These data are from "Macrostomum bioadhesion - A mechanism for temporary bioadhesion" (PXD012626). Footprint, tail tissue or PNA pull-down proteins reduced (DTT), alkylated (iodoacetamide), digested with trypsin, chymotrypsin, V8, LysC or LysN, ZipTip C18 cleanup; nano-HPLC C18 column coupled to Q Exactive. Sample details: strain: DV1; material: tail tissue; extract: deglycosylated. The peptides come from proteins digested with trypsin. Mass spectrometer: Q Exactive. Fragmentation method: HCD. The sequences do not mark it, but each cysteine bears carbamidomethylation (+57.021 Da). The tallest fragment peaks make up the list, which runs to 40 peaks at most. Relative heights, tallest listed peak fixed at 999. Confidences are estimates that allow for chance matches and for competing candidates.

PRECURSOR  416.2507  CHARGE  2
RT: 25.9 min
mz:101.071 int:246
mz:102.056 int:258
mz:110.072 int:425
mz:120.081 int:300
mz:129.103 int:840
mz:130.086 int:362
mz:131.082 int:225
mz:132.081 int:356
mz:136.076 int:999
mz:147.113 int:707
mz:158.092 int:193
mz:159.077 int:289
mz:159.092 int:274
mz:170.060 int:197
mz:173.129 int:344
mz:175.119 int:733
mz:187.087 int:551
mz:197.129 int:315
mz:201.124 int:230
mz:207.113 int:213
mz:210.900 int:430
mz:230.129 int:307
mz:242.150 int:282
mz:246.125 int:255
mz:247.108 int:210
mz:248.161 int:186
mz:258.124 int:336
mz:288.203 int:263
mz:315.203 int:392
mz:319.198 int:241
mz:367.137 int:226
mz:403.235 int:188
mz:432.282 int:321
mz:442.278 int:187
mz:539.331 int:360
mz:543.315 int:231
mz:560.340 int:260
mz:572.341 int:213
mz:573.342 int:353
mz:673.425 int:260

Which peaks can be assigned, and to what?
y1 at 147.113; y2 at 248.161; y3 at 319.198; y4 at 432.282; y5 at 560.340; y6 at 673.425; b2 at 159.077; y1-H2O at 129.103; y1-NH3 at 130.086; y5-NH3 at 543.315; a2 at 131.082; Imm-Q at 101.071

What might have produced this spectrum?
1. ASLQLATK, probability 99%

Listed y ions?
y1, y2, y3, y4, y5 and y6.

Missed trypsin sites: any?
Count: 0.

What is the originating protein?
ANK_REP_REGION domain-containing protein (BOX15_Mlig001678g5, A0A267H5D2), residues 534 to 541 (shared; other genes: 5).

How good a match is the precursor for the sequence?
The calculated value is m/z 416.2504, and the resulting error is +0.8 ppm.